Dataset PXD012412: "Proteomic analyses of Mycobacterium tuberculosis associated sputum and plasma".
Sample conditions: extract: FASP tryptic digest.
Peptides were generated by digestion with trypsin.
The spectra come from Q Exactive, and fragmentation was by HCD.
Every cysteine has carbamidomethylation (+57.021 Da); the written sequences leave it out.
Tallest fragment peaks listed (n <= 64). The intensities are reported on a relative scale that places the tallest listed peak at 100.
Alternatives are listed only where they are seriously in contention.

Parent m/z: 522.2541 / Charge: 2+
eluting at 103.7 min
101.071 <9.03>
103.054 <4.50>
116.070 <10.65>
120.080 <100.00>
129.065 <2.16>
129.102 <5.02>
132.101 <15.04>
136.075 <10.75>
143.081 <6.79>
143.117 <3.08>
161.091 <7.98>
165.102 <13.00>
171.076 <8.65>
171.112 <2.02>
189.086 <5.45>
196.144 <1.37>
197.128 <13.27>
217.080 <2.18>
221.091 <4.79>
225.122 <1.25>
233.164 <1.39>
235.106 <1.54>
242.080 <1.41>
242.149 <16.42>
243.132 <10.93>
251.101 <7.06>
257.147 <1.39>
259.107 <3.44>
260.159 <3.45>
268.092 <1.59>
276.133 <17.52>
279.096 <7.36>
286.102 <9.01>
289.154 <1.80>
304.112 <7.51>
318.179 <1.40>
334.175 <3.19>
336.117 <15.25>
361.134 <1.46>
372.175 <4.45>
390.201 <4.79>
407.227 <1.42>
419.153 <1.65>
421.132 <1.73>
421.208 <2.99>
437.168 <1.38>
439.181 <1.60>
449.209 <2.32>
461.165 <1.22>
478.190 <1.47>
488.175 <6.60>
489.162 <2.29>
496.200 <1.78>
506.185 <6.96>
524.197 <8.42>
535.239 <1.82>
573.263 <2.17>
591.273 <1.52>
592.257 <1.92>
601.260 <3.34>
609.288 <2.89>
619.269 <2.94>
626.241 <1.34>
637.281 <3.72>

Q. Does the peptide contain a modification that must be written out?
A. No modification to report.

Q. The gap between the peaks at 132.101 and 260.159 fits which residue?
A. The gap is 128.058, which matches glutamine (Q), residue mass 128.059.

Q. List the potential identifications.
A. STDYGIFQI
Conf.: secure, 99%

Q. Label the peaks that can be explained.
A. 101.071 imm Q; 120.080 imm F; 132.101 y1; 136.075 imm Y; 143.117 internal GI-CO; 161.091 a2; 171.076 b2-H2O; 171.112 internal GI; 189.086 b2; 217.080 internal TD; 221.091 internal YG; 242.149 y2-H2O; 243.132 y2-NH3; 251.101 internal DY-CO; 260.159 y2; 276.133 internal FQ; 279.096 internal DY; 286.102 b3-H2O; 304.112 b3; 318.179 internal GIF; 334.175 internal YGI; 336.117 internal DYG; 390.201 y3-NH3; 407.227 y3; 437.168 internal TDYG; 496.200 a5; 506.185 b5-H2O; 524.197 b5; 609.288 a6; 619.269 b6-H2O; 637.281 b6

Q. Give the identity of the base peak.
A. m/z 120.080 = imm F; the immonium ion of phenylalanine.